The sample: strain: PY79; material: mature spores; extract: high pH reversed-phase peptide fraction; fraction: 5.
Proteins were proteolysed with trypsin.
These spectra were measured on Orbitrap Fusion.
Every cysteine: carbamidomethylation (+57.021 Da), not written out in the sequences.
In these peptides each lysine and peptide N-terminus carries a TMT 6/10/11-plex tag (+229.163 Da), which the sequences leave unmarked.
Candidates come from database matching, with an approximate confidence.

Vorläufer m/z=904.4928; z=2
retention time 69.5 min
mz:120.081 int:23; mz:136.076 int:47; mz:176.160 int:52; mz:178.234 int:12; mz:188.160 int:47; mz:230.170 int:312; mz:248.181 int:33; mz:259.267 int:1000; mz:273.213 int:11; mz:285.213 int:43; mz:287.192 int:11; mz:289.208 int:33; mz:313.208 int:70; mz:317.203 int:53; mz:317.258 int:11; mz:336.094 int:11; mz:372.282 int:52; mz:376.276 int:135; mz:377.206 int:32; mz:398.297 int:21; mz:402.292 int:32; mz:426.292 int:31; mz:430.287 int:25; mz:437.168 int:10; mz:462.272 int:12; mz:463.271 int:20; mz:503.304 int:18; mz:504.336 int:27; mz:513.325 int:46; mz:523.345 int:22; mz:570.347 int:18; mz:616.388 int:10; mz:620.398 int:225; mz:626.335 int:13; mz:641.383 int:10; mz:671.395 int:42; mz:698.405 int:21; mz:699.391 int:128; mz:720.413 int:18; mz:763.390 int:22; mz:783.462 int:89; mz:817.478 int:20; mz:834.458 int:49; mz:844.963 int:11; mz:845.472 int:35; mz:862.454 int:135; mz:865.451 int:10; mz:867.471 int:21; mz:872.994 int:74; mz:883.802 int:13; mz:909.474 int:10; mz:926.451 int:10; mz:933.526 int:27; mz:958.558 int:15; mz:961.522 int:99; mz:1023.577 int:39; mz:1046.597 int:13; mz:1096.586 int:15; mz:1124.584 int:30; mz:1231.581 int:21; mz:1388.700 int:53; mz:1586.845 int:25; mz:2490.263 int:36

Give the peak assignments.
120.081 imm F, 136.076 imm Y, 230.170 tag ion, 376.276 y1, 377.206 b1, 426.292 b2-CH4SO, 513.325 b3-CH4SO, 523.345 y2, 570.347 b4-CH4SO, 620.398 y3, 699.391 b5-CH4SO, 763.390 b5, 783.462 y4, 862.454 b6-CH4SO, 926.451 b6, 961.522 b7-CH4SO, 1124.584 b8-CH4SO

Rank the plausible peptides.
M(+15.99)ISGEYVYPFK
Posterior probability: 99%
Other contenders: none in contention

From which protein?
Mannose-6-phosphate isomerase ManA (manA, O31646), residues 278 to 288.

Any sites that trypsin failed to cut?
Zero missed sites.